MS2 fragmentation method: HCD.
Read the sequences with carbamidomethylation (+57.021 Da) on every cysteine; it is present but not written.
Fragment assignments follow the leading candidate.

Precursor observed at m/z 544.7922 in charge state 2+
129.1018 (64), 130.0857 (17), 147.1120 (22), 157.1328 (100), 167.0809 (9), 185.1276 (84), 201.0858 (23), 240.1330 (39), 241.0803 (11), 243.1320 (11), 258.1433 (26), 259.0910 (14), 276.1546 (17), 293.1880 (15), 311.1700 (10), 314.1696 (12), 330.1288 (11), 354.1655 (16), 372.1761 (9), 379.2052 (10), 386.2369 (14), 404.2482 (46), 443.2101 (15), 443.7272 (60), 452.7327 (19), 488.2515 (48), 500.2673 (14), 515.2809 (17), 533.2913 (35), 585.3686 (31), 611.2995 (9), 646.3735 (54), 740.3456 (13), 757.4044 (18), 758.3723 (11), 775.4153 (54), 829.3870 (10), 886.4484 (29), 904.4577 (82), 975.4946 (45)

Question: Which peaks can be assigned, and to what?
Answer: y1 +K (147.1120), y2 +E (276.1546), y3 +K (404.2482), y4 +E (533.2913), y5 +L (646.3735), y6 +E (775.4153), y7 +E (904.4577), y7^2 (452.7327), y8 +A (975.4946), y8^2 (488.2515), b2 +LA (185.1276), b3 +E (314.1696), b4 +E (443.2101), y1-18 (129.1018), y1-17 (130.0857), y2-18 (258.1433), y3-18 (386.2369), y4-18 (515.2809), y6-18 (757.4044), y6-18^2 (379.2052), y7-18 (886.4484), y7-18^2 (443.7272), a2 (157.1328), internal AE (201.0858), internal EE-18 (241.0803), internal EL (243.1320), internal EE (259.0910), internal AEE (330.1288), internal EEL-18 (354.1655), internal EEL (372.1761), internal ELEK (500.2673)

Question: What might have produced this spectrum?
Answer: LAEELEKEK
Estimated probability: 0.99
Other contenders: none found

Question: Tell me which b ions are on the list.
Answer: b2, b3 and b4.

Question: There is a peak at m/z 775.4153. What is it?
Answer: The peak at m/z 775.4153 belongs to y6, i.e. the last 6 residues (ELEKEK), charge 1+.

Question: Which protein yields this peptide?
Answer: Anamorsin (CIAPIN1, Q6FI81), residues 253 to 261.

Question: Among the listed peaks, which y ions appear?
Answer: y1, y2, y3, y4, y5, y6, y7 and y8.